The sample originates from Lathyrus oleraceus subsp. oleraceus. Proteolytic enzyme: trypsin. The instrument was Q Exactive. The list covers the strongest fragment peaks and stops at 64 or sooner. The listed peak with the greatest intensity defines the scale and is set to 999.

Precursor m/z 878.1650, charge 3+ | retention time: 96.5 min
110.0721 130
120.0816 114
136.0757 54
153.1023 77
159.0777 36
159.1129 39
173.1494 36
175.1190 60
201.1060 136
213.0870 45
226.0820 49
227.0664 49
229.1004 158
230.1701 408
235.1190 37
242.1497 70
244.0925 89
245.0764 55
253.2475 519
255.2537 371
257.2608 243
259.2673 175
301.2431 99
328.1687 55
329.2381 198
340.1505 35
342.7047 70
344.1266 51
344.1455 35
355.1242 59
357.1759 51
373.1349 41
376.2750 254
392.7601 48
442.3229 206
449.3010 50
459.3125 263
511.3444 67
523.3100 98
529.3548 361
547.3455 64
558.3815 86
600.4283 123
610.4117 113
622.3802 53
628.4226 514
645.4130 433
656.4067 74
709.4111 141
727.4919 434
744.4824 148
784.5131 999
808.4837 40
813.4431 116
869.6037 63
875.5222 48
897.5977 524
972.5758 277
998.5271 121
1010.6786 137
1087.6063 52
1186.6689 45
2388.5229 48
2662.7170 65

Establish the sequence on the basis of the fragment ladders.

The precursor ion at m/z 878.1650 carries charge 3+, so its neutral mass is 2631.473 Da.

y series | from C-terminus | start H2O + H+ (19.018):
y1 376.2750: +357.2572 = K(+229.16)
y2 523.3100: +147.0350 = M(+15.99)
y3 622.3802: +99.0702 = V
y4 709.4111: +87.0309 = S
y5 808.4837: +99.0726 = V
How far from the last y ion to MH+? 1824.00 = residues not identified by this step

Beginning at a proton (1.007), read the b ions from the N-terminus:
b1 329.2381: +328.2308 = V with the terminal +229.16
b2 442.3229: +113.0848 = L/I
b3 529.3548: +87.0319 = S
b4 628.4226: +99.0678 = V
b5 727.4919: +99.0693 = V
b6 784.5131: +57.0212 = G
b7 897.5977: +113.0846 = L/I
b8 1010.6786: +113.0809 = L/I

Given the precursor mass, the b ion at 1010.6786 and the y ion at 808.4837 break bonds that are 814.33 apart: residues not identified by this step

Combined: [TMT6plex]-VLSVVGLL[814.33 Da]VSVM[Oxidation]K[TMT6plex]. These steps give only the mass of each gap. L = Leu or Ile.

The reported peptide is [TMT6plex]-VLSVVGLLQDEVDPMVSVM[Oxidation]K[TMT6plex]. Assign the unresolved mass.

Gap 814.33 -> QDEVDPM (814.317)
The peptide's calculated mass is 2631.463 Da.

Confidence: high
Explained peaks:
internal PM-CO	201.1060
internal DP	213.0870
internal DE-H2O	227.0664
internal PM	229.1004
intact tag	230.1701
internal LQ	242.1497
internal QD	244.0925
internal DE	245.0764
a1	301.2431
internal PMV	328.1687
b1	329.2381
internal DPM	344.1266
internal DEV	344.1455
internal QDE-H2O	355.1242
internal LQD	357.1759
internal QDE	373.1349
y1	376.2750
b2	442.3229
y2-CH4SO	459.3125
b3-H2O	511.3444
y2	523.3100
b3	529.3548
y3-CH4SO	558.3815
a4	600.4283
b4-H2O	610.4117
y3	622.3802
b4	628.4226
y4-CH4SO	645.4130
y4	709.4111
b5	727.4919
y5-CH4SO	744.4824
b6	784.5131
y5	808.4837
a7	869.6037
y6-CH4SO	875.5222
b7	897.5977
y7-CH4SO	972.5758
b8	1010.6786
y8-CH4SO	1087.6063
y9-CH4SO	1186.6689